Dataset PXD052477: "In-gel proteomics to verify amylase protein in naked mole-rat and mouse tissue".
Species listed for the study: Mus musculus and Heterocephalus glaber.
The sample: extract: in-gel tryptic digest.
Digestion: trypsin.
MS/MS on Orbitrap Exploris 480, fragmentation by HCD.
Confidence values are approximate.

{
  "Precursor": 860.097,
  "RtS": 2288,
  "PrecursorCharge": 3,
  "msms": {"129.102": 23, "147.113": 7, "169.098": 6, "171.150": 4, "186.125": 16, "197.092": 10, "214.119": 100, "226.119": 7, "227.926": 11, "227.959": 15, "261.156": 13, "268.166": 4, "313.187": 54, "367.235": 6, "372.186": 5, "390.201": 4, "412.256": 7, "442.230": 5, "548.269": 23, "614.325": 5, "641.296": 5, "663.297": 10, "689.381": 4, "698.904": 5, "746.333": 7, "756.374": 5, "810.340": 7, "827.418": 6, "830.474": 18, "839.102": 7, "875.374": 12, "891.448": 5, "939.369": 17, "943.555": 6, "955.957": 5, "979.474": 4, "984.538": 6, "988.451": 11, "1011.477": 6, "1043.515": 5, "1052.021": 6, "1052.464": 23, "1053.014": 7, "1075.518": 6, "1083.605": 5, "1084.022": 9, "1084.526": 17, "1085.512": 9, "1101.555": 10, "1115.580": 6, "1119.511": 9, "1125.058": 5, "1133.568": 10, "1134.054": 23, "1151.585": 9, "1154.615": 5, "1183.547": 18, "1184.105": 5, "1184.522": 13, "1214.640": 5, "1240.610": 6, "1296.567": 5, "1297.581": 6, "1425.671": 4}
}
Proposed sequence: VNVVEQEKIDKLMIEM(+15.99)DGTENK
Assignment confidence: 0.99
PTMs: oxidation on M16
Chemical formula: C108H184N28O40S2
Calculated mass: 2577.2666 Da
Explained intensity: 61%
Backbone bonds with an ion: 13 of 21
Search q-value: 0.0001
Neutral mass: 2577.269 Da
Order taken from the database: V1-N2, E5-D10, L12-M13, G18-T19
Fragment assignments: 129.102 [y1-H2O+], 147.113 [y1+], 186.125 [a2+], 197.092 [b2-NH3+], 214.119 [b2+], 261.156 [y2+], 313.187 [b3+], 372.186 [y3-H2O+], 390.201 [y3+], 412.256 [b4+], 442.230 [internal NVVE], 548.269 [y5+], 663.297 [y6+], 689.381 [b12-H2O++], 746.333 [y7-CH4SO+], 810.340 [y7+], 875.374 [y8-CH4SO+], 939.369 [y8+], 1052.021 [y18-CH4SO++], 1052.464 [y9+], 1075.518 [y18-NH3++], 1084.022 [y18++], 1084.526 [y18++ iso1], 1101.555 [y19-CH4SO++], 1125.058 [y19-NH3++], 1133.568 [y19++], 1154.615 [b10+], 1296.567 [y11+], 1297.581 [y11+ iso1]